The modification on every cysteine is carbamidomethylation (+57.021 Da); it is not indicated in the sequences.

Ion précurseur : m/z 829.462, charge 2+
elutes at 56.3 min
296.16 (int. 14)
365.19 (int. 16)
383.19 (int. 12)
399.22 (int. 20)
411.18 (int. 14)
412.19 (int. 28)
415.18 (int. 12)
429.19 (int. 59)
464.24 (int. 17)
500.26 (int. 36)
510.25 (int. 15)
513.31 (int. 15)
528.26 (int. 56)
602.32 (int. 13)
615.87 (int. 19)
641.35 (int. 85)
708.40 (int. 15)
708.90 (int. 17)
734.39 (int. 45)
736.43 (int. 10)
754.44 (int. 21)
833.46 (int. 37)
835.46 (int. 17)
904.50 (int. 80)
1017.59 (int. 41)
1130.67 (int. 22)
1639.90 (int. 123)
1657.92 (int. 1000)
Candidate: EIADVLLAVNRPYGK
Confidence: 0.99
Modifications: none | Calculated monoisotopic mass: 1656.9199 Da | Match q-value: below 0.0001 | Neutral mass: 1656.909 Da
Fragment annotation: 464.24 y4, 734.39 y6, 833.46 y7, 904.50 y8, 1017.59 y9, 1130.67 y10, 708.40 y13++, 429.19 b4, 528.26 b5, 641.35 b6, 754.44 b7, 296.16 b3-H2O, 411.18 b4-H2O, 510.25 b5-H2O, 736.43 b7-H2O, 500.26 a5, 1657.92 precursor, 399.22 IADV internal, 708.90 y13++ isotope

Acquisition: Digestion protease: trypsin.